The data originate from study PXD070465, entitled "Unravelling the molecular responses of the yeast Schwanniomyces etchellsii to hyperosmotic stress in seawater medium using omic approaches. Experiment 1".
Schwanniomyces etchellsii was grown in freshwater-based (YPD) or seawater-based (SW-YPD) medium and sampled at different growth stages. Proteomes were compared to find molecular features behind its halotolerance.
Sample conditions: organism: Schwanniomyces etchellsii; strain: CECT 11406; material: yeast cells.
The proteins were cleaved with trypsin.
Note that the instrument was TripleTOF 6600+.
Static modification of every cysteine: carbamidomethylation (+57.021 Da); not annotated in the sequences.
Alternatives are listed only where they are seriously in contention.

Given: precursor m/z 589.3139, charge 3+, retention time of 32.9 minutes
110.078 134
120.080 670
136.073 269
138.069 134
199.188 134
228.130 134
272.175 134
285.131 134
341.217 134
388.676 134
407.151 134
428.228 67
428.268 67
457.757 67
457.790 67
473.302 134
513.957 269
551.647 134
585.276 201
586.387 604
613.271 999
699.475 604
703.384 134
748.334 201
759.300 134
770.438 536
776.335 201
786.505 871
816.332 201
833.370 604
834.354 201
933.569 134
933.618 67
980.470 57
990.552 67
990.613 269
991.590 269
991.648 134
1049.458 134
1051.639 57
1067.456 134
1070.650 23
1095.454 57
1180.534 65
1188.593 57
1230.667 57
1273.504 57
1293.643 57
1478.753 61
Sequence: HFVDNYGFSILNIVK, probability 0.99
PTMs: none
Chemical formula: C84H124N20O22
Precursor mass error: -0.0 ppm
Bonds covered: 8 of 14
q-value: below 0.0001
Order not fixed by the main ion series: H1-F2, V3-N5, N12-K15
Fragment ions: immonium F 120.080; immonium Y 136.073; b2 285.131; internal ILN 341.217; b6++ 388.676; y4 473.302; a5 585.276; y5 586.387; b5 613.271; y6 699.475; a6 748.334; b6-NH3 759.300; b6 776.335; y7 786.505; b7-NH3 816.332; b7 833.370; y8 933.569; y9 990.613; b9-H2O 1049.458; b9 1067.456; b10 1180.534; b11 1293.643